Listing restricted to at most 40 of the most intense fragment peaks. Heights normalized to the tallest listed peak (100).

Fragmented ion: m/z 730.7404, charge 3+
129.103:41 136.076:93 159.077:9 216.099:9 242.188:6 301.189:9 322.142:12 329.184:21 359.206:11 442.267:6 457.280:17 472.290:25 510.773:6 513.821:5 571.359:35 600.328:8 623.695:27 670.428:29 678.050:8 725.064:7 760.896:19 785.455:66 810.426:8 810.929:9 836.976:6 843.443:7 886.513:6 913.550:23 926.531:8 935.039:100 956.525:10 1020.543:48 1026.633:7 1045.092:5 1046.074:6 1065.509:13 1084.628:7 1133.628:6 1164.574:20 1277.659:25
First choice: TGYPVFRDEVLKDVVLSPR (confident, 99%)
Modified residues: none; Chemical formula: C100H160N26O29; Error: +6.8 ppm; Cleavages seen: 12 of 18; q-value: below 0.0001; From protein: Sulfite reductase (NADPH) (DEACI_4027, A0A8S0WRB9); Protein positions: 289-307; Species: Acididesulfobacillus acetoxydans
Fragment annotation:
* 136.08 = immonium Y
* 159.08 = b2
* 242.19 = int LK
* 322.14 = b3
* 359.21 = y3
* 442.27 = int KDVV
* 457.28 = y8++
* 472.29 = y4
* 513.82 = y9++
* 571.36 = y5
* 623.70 = y16+++
* 670.43 = y6
* 678.05 = y17+++
* 725.06 = p-NH3+++
* 760.90 = b13++
* 785.46 = y7
* 810.43 = b14++
* 810.93 = b14++ iso1
* 836.98 = y14++
* 886.51 = y15++
* 913.55 = y8
* 926.53 = y16-NH3++
* 935.04 = y16++
* 1026.63 = y9
* 1065.51 = b9
* 1164.57 = b10
* 1277.66 = b11

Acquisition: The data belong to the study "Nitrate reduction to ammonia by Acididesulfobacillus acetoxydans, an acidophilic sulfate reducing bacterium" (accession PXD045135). Sample source (organism): Acididesulfobacillus acetoxydans. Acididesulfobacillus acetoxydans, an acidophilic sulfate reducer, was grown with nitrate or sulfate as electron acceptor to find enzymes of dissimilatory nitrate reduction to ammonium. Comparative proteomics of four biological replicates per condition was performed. Sample details: strain: DSM 29876; material: cells; medium: anoxic basal medium with glycerol and yeast extract; time: mid-exponential phase; treatment: nitrate as electron acceptor (20 mM nitrate). The peptides come from proteins digested with trypsin. These are HCD spectra acquired on Orbitrap Exploris 480.